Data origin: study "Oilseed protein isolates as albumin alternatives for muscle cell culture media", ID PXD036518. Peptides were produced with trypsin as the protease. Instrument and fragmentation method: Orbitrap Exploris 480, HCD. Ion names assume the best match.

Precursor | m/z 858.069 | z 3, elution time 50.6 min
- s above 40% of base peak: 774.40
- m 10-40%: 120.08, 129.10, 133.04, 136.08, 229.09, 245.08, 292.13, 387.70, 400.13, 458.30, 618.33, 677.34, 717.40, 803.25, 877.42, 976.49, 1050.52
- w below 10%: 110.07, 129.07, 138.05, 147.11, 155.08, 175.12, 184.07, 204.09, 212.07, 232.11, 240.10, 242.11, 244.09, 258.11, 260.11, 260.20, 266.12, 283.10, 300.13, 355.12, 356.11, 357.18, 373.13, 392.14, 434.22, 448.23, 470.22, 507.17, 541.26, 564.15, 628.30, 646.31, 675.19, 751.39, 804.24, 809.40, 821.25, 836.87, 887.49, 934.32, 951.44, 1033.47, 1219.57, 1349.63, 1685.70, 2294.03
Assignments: 147.11 y1 | 434.22 y4 | 677.34 y7 | 774.40 y8 | 387.70 y8^2 | 887.49 y9 | 229.09 b2 | 300.13 b3 | 951.44 b9 | 1050.52 b10 | 129.10 y1-18 | 212.07 b2-17 | 283.10 b3-17 | 242.11 int(PSG) | 357.18 int(GVEA) | 392.14 int(FDE) | 448.23 int(PHNV) | 470.22 int(PSGVE) | 507.17 int(FDED) | 541.26 int(PSGVEA) | 110.07 H immonium | 120.08 F immonium
Call: NNAGFPHNVVFDEDEIPSGVEASK (prob. 90%)
Modifications: none
Molecular formula: C112H166N30O40
Calculated monoisotopic mass: 2571.1878 Da
Matched intensity: 40%
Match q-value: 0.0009
Measured neutral mass: 2571.185 Da
Probably co-isolated: EQC[Carbamidomethyl]C[Carbamidomethyl]NELYQEDQVC[Carbamidomethyl]VC[Carbamidomethyl]PTLK/3 at m/z 858.36, with 258.11 b2 | 260.20 y2 | 458.30 y4 | 618.33 y5 | 717.40 y6 | 821.25 b6 | 877.42 y7 | 976.49 y8 | 1219.57 y10